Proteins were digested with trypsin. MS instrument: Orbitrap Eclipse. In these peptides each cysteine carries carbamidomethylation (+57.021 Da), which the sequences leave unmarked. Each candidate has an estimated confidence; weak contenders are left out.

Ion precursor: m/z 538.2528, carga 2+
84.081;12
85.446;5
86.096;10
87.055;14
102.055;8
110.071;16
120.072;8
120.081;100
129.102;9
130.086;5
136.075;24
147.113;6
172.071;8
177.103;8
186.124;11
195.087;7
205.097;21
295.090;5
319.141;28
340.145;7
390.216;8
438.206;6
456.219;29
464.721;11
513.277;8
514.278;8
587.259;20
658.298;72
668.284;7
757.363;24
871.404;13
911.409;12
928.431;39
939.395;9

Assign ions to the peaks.
147.11 [y(1) +K], 456.22 [y(4) +HGD], 587.26 [y(5) +M], 658.30 [y(6) +A], 757.36 [y(7) +V], 871.40 [y(8) +N], 928.43 [y(9) +G], 464.72 [y(9)++], 205.10 [b(2) +FG], 319.14 [b(3) +N], 129.10 [y(1)-H2O], 130.09 [y(1)-NH3], 438.21 [y(4)-H2O], 911.41 [y(9)-NH3], 177.10 [a(2)], 172.07 [internal-GN], 195.09 [internal-HG], 340.15 [internal-AMH], 84.08 [immonium K-NH3], 87.06 [immonium N], 110.07 [immonium H], 120.08 [immonium F]

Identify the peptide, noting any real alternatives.
FGNVAMHGDK 0.99